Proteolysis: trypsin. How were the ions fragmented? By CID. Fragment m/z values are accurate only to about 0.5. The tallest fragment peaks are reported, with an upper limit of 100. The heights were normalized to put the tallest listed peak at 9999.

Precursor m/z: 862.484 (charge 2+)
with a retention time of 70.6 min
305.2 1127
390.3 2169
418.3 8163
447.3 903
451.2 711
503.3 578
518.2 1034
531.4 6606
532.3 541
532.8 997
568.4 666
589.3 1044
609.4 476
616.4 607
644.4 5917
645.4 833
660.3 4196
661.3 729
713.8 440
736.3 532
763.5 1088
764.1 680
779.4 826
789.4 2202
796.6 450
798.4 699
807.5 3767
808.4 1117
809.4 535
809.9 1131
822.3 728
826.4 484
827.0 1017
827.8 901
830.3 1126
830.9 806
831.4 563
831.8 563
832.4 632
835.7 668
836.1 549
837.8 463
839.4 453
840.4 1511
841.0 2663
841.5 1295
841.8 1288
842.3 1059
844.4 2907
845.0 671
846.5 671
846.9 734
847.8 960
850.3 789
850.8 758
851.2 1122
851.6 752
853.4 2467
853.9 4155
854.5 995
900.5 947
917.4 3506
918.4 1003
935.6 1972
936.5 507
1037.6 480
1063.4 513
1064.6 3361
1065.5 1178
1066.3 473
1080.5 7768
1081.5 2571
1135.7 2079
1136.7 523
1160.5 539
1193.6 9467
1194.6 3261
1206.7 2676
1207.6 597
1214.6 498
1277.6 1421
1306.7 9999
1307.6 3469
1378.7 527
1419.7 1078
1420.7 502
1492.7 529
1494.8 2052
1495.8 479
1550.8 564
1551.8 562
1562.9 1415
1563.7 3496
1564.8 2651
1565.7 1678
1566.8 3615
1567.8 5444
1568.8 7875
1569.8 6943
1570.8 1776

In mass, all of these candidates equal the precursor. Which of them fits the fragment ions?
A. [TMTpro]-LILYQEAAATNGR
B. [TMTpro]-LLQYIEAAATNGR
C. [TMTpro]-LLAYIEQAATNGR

It is A, [TMTpro]-LILYQEAAATNGR. Count of matched b and y ions: 20 for A, 18 for B and 13 for C.

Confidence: 99%
Peak labels: 447.3 (y4), 518.2 (y5), 589.3 (y6), 660.3 (y7), 789.4 (y8), 917.4 (y9), 1080.5 (y10), 1193.6 (y11), 1306.7 (y12), 418.3 (b1), 531.4 (b2), 644.4 (b3), 807.5 (b4), 935.6 (b5), 1064.6 (b6), 1135.7 (b7), 1206.7 (b8), 1277.6 (b9), 1378.7 (b10), 1492.7 (b11), 1063.4 (y10-NH3), 390.3 (a1), 503.3 (a2), 616.4 (a3), 779.4 (a4), 853.9 (prec-H2O^2), 532.3 (b2 13C), 645.4 (b3 13C), 661.3 (y7 13C), 808.4 (b4 13C), 918.4 (y9 13C), 936.5 (b5 13C), 1065.5 (b6 13C), 1081.5 (y10 13C), 1136.7 (b7 13C), 1194.6 (y11 13C), 1207.6 (b8 13C), 1307.6 (y12 13C)